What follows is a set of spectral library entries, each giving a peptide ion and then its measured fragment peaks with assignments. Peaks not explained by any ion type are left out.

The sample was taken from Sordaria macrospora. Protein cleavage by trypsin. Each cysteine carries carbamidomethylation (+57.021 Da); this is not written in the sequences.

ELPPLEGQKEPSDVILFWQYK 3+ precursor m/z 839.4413
[
185.09  5% int(PS)
195.11  6% int(PP)
211.14  4% int(LP)
215.14  62% a2
243.13  21% b2
300.12  23% int(PSD)
308.20  10% int(LPP)
310.18  29% y2
315.14  9% int(WQ)
322.18  6% b3-18
340.19  4% b3
399.19  18% int(PSDV)
420.22  9% y3-18
421.21  15% y3-17
437.24  17% b4
443.22  6% int(EGQK)
462.21  8% int(FWQ)
494.26  4% int(PPLEG)
512.27  9% int(PSDVI)
622.32  24% int(PPLEGQ)
624.32  54% y4
771.38  87% y5
884.46  100% y6
997.55  73% y7
1089.07  9% y18^2+
1096.62  26% y8
1298.67  12% y10
1395.73  49% y11
1524.76  4% y12
1966.98  6% y16
2256.14  12% y19-18
]
Confidence in the match: 0.99

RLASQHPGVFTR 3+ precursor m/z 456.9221
[
101.07  1% Q immonium
110.07  54% H immonium
112.09  1% R-17 immonium
120.08  3% F immonium
127.09  2% b2-17^2+
155.08  7% int(PG)
158.09  1% y1-17
175.12  6% y1
254.15  4% int(PGV)
276.17  1% y2
347.19  7% b6^2+
423.24  8% y3
428.26  4% b4
522.31  8% y4
528.33  10% a5
538.31  2% b5-18
539.30  2% b5-17
556.32  52% b5
579.33  32% y5
659.35  3% y6-17
665.39  22% a6
676.38  100% y6
693.38  23% b6
1368.75  21% prec
]
Confidence in the match: 0.99

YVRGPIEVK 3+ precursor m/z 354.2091
[
74.06  2% y1^2+
84.04  4% E-18 immonium
84.08  26% K-17 immonium
86.10  28% L/I immonium
102.06  6% E immonium
129.10  31% y1-18
130.09  23% y1-17
136.08  100% Y immonium
147.11  34% y1
228.17  2% y2-18
235.14  15% a2
246.18  27% y2
287.16  1% b5^2+
313.20  1% int(VRG)
357.21  16% y3-18
375.22  7% y3
399.75  8% y7^2+
449.28  23% y8^2+
459.23  4% b4-17
476.27  8% b4
488.31  4% y4
624.38  10% y6-18
642.38  2% y6
658.41  2% a6
686.39  2% b6
815.44  3% b7
]
Confidence in the match: 0.99